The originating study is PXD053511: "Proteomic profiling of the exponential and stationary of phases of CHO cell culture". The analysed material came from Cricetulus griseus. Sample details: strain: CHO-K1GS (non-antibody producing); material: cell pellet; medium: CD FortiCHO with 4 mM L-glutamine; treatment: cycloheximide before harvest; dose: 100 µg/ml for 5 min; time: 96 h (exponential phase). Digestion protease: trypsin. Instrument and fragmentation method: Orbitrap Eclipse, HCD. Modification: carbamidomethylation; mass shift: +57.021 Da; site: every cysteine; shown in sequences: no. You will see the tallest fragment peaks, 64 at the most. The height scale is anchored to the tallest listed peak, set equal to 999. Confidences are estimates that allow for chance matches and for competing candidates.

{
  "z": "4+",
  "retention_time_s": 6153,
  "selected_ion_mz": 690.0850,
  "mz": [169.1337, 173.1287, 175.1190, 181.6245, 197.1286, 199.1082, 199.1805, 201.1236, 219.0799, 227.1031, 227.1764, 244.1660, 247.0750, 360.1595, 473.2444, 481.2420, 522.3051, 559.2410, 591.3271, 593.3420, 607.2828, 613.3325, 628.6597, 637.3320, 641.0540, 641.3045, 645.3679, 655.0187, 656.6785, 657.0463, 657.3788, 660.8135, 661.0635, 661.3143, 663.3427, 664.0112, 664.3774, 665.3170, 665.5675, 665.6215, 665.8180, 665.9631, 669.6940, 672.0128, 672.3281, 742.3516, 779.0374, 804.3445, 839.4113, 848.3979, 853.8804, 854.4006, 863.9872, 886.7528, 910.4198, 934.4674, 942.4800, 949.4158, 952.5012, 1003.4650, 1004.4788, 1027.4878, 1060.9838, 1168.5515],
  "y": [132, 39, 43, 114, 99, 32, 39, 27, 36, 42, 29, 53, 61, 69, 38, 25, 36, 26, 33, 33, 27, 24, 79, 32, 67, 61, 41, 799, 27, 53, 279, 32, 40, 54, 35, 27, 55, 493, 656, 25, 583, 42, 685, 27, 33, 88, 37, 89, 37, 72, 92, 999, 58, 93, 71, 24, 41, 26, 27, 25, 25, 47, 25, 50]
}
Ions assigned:
169.1337,a2
175.1190,y1
197.1286,b2
522.3051,y4
593.3420,y5
641.0540,y24^4+
641.3045,y24^4+ 13C
664.3774,y6
665.3170,y25^4+
665.5675,y25^4+ 13C
665.8180,y25^4+ 13C2
804.3445,y15^2+
839.4113,b8
853.8804,y16^2+
910.4198,y17^2+
1003.4650,y19^2+
1060.9838,y20^2+
Call: VPPETIDSVIVGNVMQSSSDAAYLAR, carrying a calcium ion in place of two protons (+37.947 Da) at an undetermined site
Estimated probability: 40%
Competing matches: anything else (60%)